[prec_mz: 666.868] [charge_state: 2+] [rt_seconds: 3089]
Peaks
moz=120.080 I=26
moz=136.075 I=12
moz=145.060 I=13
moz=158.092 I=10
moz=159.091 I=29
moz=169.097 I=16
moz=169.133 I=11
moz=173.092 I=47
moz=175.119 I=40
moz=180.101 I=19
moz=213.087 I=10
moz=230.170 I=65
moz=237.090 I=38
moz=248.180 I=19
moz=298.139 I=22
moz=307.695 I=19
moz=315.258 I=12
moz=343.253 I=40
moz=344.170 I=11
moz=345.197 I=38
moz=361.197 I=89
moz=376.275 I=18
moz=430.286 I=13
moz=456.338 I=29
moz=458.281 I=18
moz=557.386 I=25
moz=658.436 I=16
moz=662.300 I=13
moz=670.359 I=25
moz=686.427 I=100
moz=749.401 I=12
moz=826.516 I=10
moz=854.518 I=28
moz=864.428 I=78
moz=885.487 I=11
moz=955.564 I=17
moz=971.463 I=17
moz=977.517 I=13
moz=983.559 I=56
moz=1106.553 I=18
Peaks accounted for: 237.090 [y2] | 343.253 [b1] | 456.338 [b2] | 557.386 [b3] | 686.427 [b4] | 854.518 [b6] | 983.559 [b7] | 173.092 [y2-CH4SO] | 315.258 [a1] | 658.436 [a4] | 826.516 [a6] | 955.564 [a7] | 298.139 [int EPA] | 230.170 [cleaved tag]
Likeliest peptide: [+229.1629]-LITEPAEIM[+15.9949]A, 99%
Mods: a TMT 6/10/11-plex tag on the N-terminus and oxidation on M9
Elemental formula: C56[13C]4H102N11[15N]O19S
Share of listed intensity explained: 46%
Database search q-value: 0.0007
Protein match: Adenylyl cyclase-associated protein 2 (CAP2, P40123)
Residues: 468-477
Observed mass: 1331.721 Da
Order not shown by the fragments: P5-A6, M9-A10

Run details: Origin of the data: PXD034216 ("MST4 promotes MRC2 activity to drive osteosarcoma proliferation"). The sample is from Homo sapiens. The sample: strain: SaOS-2; material: osteosarcoma cells; tmt mix: MST4 overexpression and empty vector control, three replicates each. The protease used was trypsin. Note that the data were acquired on Orbitrap Fusion with HCD fragmentation.